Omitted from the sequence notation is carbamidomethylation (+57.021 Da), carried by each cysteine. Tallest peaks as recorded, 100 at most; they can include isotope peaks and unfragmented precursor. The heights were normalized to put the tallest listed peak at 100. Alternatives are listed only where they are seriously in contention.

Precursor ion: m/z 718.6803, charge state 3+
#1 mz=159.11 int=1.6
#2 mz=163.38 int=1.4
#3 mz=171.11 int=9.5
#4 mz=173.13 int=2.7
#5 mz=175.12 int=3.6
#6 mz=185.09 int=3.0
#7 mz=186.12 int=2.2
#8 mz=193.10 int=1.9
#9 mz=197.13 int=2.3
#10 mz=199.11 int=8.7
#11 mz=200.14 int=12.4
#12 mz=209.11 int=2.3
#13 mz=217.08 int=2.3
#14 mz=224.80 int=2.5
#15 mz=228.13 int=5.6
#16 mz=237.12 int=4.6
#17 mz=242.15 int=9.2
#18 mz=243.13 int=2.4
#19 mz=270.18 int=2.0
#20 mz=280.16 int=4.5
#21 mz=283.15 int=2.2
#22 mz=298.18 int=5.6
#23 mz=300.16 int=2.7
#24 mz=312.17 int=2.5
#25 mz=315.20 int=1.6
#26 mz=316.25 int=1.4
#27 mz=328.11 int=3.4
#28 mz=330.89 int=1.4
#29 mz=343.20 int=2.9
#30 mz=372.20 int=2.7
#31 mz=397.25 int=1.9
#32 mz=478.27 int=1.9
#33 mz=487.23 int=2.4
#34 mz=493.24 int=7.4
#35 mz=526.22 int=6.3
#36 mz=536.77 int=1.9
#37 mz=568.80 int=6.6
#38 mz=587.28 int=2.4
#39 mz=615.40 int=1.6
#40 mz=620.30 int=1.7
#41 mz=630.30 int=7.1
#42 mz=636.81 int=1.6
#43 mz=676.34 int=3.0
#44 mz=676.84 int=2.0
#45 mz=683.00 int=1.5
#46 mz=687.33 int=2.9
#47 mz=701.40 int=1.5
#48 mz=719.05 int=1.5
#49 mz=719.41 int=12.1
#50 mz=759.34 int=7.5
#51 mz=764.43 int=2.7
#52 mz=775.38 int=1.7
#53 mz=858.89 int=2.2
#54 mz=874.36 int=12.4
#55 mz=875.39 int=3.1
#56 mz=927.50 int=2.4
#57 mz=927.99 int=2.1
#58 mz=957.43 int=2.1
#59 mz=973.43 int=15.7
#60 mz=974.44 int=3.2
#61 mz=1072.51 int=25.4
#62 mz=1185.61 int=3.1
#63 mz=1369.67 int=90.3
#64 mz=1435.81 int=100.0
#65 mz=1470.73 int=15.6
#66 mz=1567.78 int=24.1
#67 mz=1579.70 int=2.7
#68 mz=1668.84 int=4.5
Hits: {"AGIEDTPTPSIVVDEHGSSSR": "99%"}
PTMs: none
Backbone bonds with an ion: 14 of 20
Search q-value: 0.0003
Measured neutral mass: 2153.019 Da
Order not fixed by the main ion series: A1-I3, E4-D5, G17-S20
Interpreted peaks:
m/z 171.11: int. GI
m/z 175.12: y1
m/z 185.09: int. PS
m/z 199.11: int. TP
m/z 217.08: int. DT
m/z 242.15: b3
m/z 243.13: int. IE
m/z 298.18: int. PSI
m/z 300.16: int. GIE
m/z 397.25: int. PSIV
m/z 487.23: y9²⁺
m/z 493.24: y5
m/z 536.77: y10²⁺
m/z 587.28: b6
m/z 630.30: y6
m/z 636.81: y12²⁺
m/z 676.34: y13-H2O²⁺
m/z 676.84: y13-H2O²⁺ M+1
m/z 759.34: y7
m/z 775.38: y15-H2O²⁺
m/z 874.36: y8
m/z 973.43: y9
m/z 1072.51: y10
m/z 1185.61: y11
m/z 1369.67: y13
m/z 1470.73: y14
m/z 1567.78: y15
m/z 1668.84: y16

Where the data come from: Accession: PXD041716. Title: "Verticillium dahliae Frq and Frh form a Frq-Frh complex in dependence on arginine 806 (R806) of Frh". The sample was taken from Verticillium dahliae JR2. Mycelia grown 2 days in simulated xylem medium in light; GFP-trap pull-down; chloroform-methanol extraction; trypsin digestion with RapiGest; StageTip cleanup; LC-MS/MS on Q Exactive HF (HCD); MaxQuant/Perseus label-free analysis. Sample details: strain: JR2; material: mycelium; medium: simulated xylem medium; time: 2 days; extract: GFP pull-down eluate. Enzymatic digestion was performed using trypsin. For these measurements the instrument was Q Exactive HF. Note that fragments of known charge are reported as if singly charged.